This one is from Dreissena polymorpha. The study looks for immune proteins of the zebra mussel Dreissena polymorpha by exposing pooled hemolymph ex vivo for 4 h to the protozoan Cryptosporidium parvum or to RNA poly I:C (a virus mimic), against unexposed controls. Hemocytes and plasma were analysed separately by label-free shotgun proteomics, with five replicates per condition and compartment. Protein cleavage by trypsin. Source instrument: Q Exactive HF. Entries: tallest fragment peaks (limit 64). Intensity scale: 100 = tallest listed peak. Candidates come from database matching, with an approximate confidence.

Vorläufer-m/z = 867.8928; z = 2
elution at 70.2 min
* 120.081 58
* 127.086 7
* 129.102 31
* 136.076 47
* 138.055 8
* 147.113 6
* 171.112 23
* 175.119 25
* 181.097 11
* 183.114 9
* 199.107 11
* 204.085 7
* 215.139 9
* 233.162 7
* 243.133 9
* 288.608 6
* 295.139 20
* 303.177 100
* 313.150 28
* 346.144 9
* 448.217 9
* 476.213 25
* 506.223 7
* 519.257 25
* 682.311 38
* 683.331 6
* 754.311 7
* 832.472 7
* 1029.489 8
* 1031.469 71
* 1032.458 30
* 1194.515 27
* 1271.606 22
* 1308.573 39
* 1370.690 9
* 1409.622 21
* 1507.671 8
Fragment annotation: 175.119 y1 +R; 303.177 y2 +Q; 519.257 y4 +TD; 682.311 y5 +Y; 1031.469 y7 +YW; 1194.515 y8 +Y; 1308.573 y9 +N; 1409.622 y10 +T; 171.112 internal-PT-CO; 181.097 internal-PT-H2O; 199.107 internal-PT; 295.139 internal-PTN-H2O; 313.150 internal-PTN; 476.213 internal-PTNY; 136.076 imm(Y)
Match: IDPTNYYWYTDQR (99%)
Chemical formula: C80H107N19O25; Intensity explained: 65%; Cleavages seen: 8 of 12; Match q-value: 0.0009; Source protein: Asparagine--tRNA ligase, cytoplasmic (DPMN_115453, A0A9D4QSH3); Residues: 503-515; Taxon: Dreissena polymorpha; Neutral mass: 1733.771 Da; Residues whose order the peaks leave open: I1-P3, Y7-W8, T10-D11